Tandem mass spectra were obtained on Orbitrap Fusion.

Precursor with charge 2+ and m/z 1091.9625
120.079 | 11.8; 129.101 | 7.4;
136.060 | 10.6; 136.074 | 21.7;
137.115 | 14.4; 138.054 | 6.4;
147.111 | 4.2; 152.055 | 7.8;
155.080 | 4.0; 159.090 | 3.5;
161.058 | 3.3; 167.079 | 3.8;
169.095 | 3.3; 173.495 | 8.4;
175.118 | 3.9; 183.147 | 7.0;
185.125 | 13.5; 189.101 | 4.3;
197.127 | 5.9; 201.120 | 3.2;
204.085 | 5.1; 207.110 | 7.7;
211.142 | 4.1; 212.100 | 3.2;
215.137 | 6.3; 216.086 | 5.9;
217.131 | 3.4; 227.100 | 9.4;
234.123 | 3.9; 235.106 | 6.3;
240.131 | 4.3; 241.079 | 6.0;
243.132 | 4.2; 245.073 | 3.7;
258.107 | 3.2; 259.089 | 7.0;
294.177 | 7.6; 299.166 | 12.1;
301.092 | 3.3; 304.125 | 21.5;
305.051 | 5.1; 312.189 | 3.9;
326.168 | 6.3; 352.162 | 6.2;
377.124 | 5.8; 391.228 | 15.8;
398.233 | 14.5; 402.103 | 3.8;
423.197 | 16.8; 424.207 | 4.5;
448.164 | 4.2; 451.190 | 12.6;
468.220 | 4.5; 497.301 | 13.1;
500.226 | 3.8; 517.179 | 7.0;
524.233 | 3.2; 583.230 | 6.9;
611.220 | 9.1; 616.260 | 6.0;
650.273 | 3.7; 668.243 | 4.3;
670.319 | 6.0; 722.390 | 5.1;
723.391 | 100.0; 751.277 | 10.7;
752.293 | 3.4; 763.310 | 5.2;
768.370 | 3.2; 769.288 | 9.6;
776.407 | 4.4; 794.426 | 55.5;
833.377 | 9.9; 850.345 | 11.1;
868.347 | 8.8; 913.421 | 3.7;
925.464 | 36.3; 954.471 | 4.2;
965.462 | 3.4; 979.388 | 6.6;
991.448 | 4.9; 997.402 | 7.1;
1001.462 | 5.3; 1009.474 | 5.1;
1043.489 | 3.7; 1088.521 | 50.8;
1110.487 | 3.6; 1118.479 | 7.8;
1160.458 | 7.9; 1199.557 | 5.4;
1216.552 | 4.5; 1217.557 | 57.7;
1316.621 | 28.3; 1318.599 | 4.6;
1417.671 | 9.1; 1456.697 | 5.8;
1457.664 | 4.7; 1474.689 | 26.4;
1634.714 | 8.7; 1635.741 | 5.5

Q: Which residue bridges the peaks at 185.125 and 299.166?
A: Observed difference: 114.041. Matching residue: asparagine (N). Residue mass: 114.043.

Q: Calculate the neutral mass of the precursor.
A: Take the m/z, subtract 1.00728, multiply what remains by 2, and you get 2181.910 Da.

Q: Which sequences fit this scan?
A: AYS(+79.97)FC(+57.02)GTVEYMAPEVVNR(+10.01) (0.99)

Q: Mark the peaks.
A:
  120.079 imm F
  136.074 imm Y
  169.095 int AP
  185.125 y1+
  201.120 int TV
  207.110 a2+
  227.100 int PE
  235.106 b2+
  299.166 y2+
  304.125 b3-H3PO4+
  326.168 int PEV
  398.233 y3+
  402.103 b3+
  451.190 b4-H3PO4+
  497.301 y4+
  611.220 b5-H3PO4+
  668.243 b6-H3PO4+
  723.391 y6+
  769.288 b7-H3PO4+
  776.407 y7-H2O+
  794.426 y7+
  868.347 b8-H3PO4+
  925.464 y8+
  997.402 b9-H3PO4+
  1088.521 y9+
  1160.458 b10-H3PO4+
  1199.557 y10-H2O+
  1217.557 y10+
  1316.621 y11+
  1417.671 y12+
  1456.697 y13-H2O+
  1457.664 y13-NH3+
  1474.689 y13+
  1634.714 y14+
  1635.741 y14+ 13C

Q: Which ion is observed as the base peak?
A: The peak at m/z 723.391 comes from y6+, that is, the last 6 residues (PEVVNR), charge 1+.

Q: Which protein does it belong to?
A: Ribosomal protein S6 kinase alpha-6 (RPS6KA6, Q9UK32), residues 230 to 247; the same sequence is also encoded elsewhere (other genes: 2).